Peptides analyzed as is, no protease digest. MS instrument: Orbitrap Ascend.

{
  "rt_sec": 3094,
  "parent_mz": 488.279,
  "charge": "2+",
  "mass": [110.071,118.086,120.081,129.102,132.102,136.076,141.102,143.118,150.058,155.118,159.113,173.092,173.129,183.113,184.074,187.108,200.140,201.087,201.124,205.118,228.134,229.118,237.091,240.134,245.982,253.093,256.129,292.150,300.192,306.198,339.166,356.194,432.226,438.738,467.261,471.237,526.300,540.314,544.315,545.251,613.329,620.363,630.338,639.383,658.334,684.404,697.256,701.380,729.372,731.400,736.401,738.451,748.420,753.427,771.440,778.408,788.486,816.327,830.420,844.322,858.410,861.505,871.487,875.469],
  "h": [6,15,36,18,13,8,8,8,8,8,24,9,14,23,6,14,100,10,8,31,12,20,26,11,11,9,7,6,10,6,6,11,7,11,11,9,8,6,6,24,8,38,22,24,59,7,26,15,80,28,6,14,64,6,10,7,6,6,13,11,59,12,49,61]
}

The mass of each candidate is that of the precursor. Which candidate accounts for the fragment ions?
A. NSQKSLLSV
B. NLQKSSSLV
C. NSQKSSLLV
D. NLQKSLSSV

Best fit: D
How many b and y ions match? 4 for A, 6 for B, 2 for C and 10 for D.

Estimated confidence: firm, 99%
Fragment matches:
118.086 → y1
187.108 → y2-H2O
200.140 → a2
205.118 → y2
228.134 → b2
292.150 → y3
339.166 → b3-NH3
356.194 → b3
467.261 → b4-NH3
620.363 → y6
684.404 → b6
731.400 → y7-NH3
748.420 → y7
753.427 → b7-H2O
771.440 → b7
861.505 → y8